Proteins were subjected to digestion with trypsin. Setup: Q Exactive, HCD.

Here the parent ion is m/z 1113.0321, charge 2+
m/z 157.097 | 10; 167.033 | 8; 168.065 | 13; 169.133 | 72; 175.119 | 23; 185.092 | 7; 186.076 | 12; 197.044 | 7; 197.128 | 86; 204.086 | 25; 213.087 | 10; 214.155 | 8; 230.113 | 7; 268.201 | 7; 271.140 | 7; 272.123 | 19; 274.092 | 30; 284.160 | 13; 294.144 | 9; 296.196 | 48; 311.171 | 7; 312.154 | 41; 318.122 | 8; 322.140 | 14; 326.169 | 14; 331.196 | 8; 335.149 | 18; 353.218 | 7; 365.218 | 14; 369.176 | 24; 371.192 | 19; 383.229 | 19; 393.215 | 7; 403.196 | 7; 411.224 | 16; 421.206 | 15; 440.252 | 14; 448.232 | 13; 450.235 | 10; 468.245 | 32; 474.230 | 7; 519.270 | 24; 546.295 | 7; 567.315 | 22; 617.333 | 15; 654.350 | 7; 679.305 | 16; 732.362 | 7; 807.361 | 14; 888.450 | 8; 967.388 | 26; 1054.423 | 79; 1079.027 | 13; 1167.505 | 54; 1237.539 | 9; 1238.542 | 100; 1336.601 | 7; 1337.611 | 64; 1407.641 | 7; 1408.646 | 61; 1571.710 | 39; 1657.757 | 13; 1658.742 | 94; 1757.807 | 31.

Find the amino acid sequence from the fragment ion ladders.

The precursor at m/z 1113.0321 with charge 2+ has a neutral mass of 2224.050 Da.

y series, C-terminal end first, starting from the mass of water plus a proton (19.018):
y1 175.119: +156.101 = R
y2 335.149: +160.030 = C(+57.02)
y3 448.232: +113.083 = L/I
y4 519.270: +71.038 = A
y5 679.305: +160.035 = C(+57.02)
y6 807.361: +128.056 = Q
y7 967.388: +160.027 = C(+57.02)
y8 1054.423: +87.035 = S
y9 1167.505: +113.082 = L/I
y10 1238.542: +71.037 = A
y11 1337.611: +99.069 = V
y12 1408.646: +71.035 = A
y13 1571.710: +163.064 = Y
y14 1658.742: +87.032 = S
y15 1757.807: +99.065 = V
MH+ - last y ion: 467.25 = a gap that this step does not resolve

Series: b; read from: N-terminus; start: a proton (1.007):
b? 157.097: +156.090 = maybe R, or G + V; order not shown
b? 272.123: +115.026 = possibly D
b? 369.176: +97.053 = P
b? 468.245: +99.069 = V
b? 567.315: +99.070 = V
b? 654.350: +87.035 = S
b? 888.450: +234.100 = maybe A + Y, or F + S, or H + P; order not shown

Sequence with mass gaps: {156.090}{115.026}PVVSYAVALSC(+57.02)QC(+57.02)ALC(+57.02)R. L stands for leucine or isoleucine, which have the same mass.

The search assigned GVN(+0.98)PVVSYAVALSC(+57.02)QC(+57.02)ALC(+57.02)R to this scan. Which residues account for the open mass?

GV weighs 156.090, for the gap of 156.090.
N(+0.98) weighs 115.027, for the gap of 115.026.
Total: 2224.044 Da calculated, 2224.050 Da from the precursor.

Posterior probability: 0.98
Peak identities:
mz,ion
157.097,b2
169.133,int PV-28
175.119,y1
185.092,int N(+0.98)P-28
197.128,int PV
213.087,int N(+0.98)P
272.123,b3
296.196,int PVV
312.154,int VN(+0.98)P
318.122,y2-17
322.140,int SYA
335.149,y2
369.176,b4
383.229,int PVVS
411.224,int VN(+0.98)PV
421.206,int VSYA
440.252,a5
448.232,y3
450.235,b5-18
468.245,b5
519.270,y4
546.295,int PVVSY
567.315,b6
617.333,int PVVSYA
654.350,b7
679.305,y5
807.361,y6
888.450,b9
967.388,y7
1054.423,y8
1167.505,y9
1238.542,y10
1337.611,y11
1408.646,y12
1571.710,y13
1658.742,y14
1757.807,y15